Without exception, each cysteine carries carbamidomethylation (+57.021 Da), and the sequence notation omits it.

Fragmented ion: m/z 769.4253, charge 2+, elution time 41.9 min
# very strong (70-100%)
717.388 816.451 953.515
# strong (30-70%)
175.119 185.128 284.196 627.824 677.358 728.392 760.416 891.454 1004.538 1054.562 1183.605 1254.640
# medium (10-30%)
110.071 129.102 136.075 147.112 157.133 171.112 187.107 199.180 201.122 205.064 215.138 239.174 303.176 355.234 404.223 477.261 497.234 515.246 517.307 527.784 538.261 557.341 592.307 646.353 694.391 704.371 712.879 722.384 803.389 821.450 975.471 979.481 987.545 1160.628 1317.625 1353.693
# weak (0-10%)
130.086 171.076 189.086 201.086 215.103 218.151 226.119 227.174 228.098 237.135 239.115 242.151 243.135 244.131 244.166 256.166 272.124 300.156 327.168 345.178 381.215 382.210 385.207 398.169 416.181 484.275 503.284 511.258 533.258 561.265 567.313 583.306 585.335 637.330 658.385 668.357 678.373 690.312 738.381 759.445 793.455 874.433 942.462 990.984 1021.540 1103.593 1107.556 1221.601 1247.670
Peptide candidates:
1. LAVAETHVAELTQR: 90%
Modified residues: none
Calculated monoisotopic mass: 1536.8260 Da
Precursor mass error: +6.5 ppm
Explained intensity: 59%
Bond coverage: 13 of 13
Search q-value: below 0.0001
Measured neutral mass: 1536.836 Da
Annotated peaks: 175.119 = y1 | 303.176 = y2 | 404.223 = y3 | 517.307 = y4 | 646.353 = y5 | 717.388 = y6 | 816.451 = y7 | 953.515 = y8 | 477.261 = y8++ | 1054.562 = y9 | 527.784 = y9++ | 1183.605 = y10 | 592.307 = y10++ | 1254.640 = y11 | 627.824 = y11++ | 677.358 = y12++ | 712.879 = y13++ | 185.128 = b2 | 284.196 = b3 | 355.234 = b4 | 484.275 = b5 | 722.384 = b7 | 821.450 = b8 | 583.306 = y10-H2O++ | 668.357 = y12-H2O++ | 567.313 = b6-H2O | 704.371 = b7-H2O | 157.133 = a2 | 694.391 = a7 | 793.455 = a8 | 760.416 = precursor-H2O++ | 171.112 = internal AV | 201.086 = internal AE | 215.138 = internal LT | 237.135 = internal HV | 239.115 = internal TH | 242.151 = internal AVA | 243.135 = internal EL | 300.156 = internal VAE | 110.071 = immonium H

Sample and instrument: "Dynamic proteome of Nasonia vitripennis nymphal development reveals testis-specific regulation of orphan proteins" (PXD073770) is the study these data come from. The sample comes from Nasonia vitripennis. Proteins were cut into peptides with trypsin. Spectra from Q Exactive HF.